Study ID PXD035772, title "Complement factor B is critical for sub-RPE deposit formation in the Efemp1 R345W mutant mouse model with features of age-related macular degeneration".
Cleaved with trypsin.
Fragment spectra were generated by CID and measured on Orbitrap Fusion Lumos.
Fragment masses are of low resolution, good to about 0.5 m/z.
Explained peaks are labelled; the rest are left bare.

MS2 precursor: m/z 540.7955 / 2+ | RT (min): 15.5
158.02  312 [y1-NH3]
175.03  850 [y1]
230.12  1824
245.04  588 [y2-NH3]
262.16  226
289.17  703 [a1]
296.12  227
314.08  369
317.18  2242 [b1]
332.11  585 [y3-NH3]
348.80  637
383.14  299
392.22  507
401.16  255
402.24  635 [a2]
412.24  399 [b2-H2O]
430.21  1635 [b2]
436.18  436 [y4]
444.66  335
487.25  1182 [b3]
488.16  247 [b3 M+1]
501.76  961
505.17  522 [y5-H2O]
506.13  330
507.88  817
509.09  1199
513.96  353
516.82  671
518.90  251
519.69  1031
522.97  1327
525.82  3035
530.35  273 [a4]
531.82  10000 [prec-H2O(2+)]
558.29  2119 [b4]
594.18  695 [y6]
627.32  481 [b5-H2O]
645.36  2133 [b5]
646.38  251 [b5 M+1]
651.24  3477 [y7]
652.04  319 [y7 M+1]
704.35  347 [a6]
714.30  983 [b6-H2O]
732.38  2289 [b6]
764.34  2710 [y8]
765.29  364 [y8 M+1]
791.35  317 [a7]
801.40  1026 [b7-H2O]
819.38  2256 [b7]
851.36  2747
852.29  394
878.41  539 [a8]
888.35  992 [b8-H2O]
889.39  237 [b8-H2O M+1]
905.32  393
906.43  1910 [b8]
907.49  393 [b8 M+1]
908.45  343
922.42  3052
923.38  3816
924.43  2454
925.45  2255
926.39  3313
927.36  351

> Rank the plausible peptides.
* [+229.1629]-SLGASSSSR (prob. 0.99)

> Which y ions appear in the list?
y1, y4, y6, y7 and y8.

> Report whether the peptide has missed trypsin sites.
Missed sites: 0.

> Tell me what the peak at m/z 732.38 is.
The peak at m/z 732.38 is assigned to b6, which represents the first 6 residues (SLGASS), charge 1+.

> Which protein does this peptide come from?
Myomesin-1 (Myom1, Q62234), residues 78 to 86.